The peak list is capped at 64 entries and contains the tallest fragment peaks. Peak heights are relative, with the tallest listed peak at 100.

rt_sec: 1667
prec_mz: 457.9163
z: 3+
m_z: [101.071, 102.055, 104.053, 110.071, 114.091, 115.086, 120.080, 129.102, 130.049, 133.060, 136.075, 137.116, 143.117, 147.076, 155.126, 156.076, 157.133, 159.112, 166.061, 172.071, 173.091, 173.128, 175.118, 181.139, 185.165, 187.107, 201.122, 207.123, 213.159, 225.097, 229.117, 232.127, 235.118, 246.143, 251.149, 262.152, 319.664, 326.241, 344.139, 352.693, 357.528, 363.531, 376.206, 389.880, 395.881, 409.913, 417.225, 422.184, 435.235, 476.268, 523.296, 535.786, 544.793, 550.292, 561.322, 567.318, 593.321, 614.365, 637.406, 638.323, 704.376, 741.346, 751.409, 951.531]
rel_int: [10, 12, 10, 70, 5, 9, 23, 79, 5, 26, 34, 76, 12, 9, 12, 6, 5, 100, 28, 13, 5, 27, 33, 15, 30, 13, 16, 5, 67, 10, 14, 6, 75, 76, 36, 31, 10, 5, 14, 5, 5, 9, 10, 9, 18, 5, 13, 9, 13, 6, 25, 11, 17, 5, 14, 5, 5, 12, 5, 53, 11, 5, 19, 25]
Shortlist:
#1 SVPHSIIN[Deamidated]GYKR [very high, 99%]
Formula: C61H98N18O18
Monoisotopic mass: 1370.7306 Da
Precursor mass error: -2.6 ppm
Bond coverage: 7 of 11
Measured neutral mass: 1370.727 Da
Annotated peaks: 159.112 = a2; 110.071 = H immonium; 638.323 = y5; 136.075 = Y immonium; 175.118 = y1; 262.152 = y4++; 523.296 = y4; 951.531 = y8; 751.409 = y6; 395.881 = y10+++; 544.793 = y9++; 435.235 = int PHSI; 187.107 = b2; 535.786 = y9-H2O++; 319.664 = y5++; 376.206 = y6++; 363.531 = y9+++; 476.268 = y8++; 593.321 = y10++

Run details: organism=Homo sapiens. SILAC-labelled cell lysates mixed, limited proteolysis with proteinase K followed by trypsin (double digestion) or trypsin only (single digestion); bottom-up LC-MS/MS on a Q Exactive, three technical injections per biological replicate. Fragment ions were generated by HCD.